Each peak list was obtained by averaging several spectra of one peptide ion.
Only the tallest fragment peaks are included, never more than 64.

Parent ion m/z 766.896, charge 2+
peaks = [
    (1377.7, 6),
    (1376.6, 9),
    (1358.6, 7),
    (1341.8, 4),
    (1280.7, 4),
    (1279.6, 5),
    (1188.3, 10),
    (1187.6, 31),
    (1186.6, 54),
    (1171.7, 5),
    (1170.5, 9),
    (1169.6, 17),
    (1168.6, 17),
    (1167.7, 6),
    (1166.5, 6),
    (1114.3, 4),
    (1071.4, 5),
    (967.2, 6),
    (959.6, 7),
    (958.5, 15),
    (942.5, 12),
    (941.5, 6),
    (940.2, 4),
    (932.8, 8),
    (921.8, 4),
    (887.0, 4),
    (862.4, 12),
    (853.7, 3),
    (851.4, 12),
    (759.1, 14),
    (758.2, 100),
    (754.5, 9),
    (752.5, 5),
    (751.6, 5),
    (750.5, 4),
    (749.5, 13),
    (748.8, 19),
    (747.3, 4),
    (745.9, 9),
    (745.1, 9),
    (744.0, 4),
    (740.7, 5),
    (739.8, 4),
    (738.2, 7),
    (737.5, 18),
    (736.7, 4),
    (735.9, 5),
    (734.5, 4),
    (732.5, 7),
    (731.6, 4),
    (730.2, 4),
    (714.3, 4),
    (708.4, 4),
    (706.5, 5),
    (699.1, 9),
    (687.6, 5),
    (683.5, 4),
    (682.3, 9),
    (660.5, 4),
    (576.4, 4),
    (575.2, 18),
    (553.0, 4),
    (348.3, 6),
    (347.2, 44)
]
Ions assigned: 347.2 y3, 575.2 y5, 851.4 y7, 1166.5 y9, 1279.6 y10, 1376.6 y11, 682.3 b5, 958.5 b7, 1071.4 b8, 1186.6 b9, 941.5 b7-NH3, 1168.6 b9-H2O, 758.2 precursor-H2O 2+, 959.6 b7 M+1, 1187.6 b9 M+1, 1280.7 y10 M+1, 1377.7 y11 M+1
Call: RPLWEFEIDTAR
Confidence: confident
Mods: none
Chemical formula: C70H105N19O20
Backbone bonds with an ion: 7 of 11
Protein match: DNA mismatch repair protein MutS (mutS, P23909)
Stretches of unproven order: W4-E5, F6-E7, T10-R12

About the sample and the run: Species of origin: Escherichia coli. For these spectra the fragmentation method was CID. The fragment scans are low resolution (about ±0.5 m/z).